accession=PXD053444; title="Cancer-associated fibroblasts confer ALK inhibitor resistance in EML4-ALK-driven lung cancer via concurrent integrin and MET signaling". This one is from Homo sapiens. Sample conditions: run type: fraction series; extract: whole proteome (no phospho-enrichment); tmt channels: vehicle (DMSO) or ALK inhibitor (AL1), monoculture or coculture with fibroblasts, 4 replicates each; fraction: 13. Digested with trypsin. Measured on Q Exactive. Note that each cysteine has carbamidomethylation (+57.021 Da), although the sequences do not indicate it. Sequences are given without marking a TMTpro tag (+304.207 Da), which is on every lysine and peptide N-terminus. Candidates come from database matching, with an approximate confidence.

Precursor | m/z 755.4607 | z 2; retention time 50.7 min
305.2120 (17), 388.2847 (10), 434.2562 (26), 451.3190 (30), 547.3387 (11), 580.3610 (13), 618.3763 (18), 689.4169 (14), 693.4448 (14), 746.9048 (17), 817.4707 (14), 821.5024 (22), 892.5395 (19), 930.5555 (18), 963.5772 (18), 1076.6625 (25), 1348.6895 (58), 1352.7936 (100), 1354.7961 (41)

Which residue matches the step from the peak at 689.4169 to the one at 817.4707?
Subtraction gives 128.0538, which matches the residue mass of glutamine (Q) (128.0586).

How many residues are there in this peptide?
It has 8 residues.

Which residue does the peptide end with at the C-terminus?
K = lysine.

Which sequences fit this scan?
ELAAQLEK
Posterior probability: 99%
Alternative assignments: none in contention

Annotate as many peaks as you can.
  451.3190 y1
  434.2562 b1
  1076.6625 y7
  821.5024 y4
  892.5395 y5
  963.5772 y6
  618.3763 b3
  930.5555 b6
  305.2120 cleaved tag
  817.4707 b5
  693.4448 y3
  689.4169 b4
  580.3610 y2
  547.3387 b2

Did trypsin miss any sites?
There are none.